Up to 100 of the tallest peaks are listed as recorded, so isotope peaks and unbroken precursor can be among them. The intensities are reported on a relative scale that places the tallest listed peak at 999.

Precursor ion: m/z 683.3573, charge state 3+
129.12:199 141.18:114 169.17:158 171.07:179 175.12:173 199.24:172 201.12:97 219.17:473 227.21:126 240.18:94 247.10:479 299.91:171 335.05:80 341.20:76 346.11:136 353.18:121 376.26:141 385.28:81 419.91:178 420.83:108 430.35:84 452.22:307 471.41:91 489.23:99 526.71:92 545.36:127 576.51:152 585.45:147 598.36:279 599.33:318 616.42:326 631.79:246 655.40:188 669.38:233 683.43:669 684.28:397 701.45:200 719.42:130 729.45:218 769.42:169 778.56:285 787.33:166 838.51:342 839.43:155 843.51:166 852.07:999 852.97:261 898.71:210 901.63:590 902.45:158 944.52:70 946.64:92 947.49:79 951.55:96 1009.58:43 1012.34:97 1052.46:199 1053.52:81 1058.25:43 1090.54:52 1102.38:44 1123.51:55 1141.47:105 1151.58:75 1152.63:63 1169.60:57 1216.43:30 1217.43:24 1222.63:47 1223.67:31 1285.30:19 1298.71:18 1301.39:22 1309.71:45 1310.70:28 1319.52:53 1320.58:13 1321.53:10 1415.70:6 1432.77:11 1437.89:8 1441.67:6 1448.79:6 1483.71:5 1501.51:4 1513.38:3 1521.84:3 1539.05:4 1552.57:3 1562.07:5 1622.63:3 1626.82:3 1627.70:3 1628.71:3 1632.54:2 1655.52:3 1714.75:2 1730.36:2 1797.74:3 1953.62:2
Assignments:
  175.12 y1
  545.36 y4
  616.42 y5
  729.45 y6
  1169.60 y11
  585.45 y11^2+
  1298.71 y12
  778.56 y14^2+
  852.07 y15^2+
  901.63 y16^2+
  247.10 b2
  346.11 b3
  489.23 b8^2+
  1090.54 b10
  1319.52 b12
  1432.77 b13
  598.36 y5-H2O
  599.33 y5-NH3
  1151.58 y11-H2O
  576.51 y11-H2O^2+
  769.42 y14-H2O^2+
  219.17 a2
  1320.58 b12 iso1
Leading candidate: DMVFTREPGGTQLAEKLR - 99%
Modifications: none | Chemical formula: C88H146N26O28S | Calculated monoisotopic mass: 2047.0521 Da | Mass error: -1.0 ppm | Matched intensity: 41% | Cleavages seen: 11 of 17 | Measured neutral mass: 2047.050 Da

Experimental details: Proteolysis: trypsin. These are HCD spectra acquired on Orbitrap Fusion. Fragment m/z values are accurate only to about 0.5.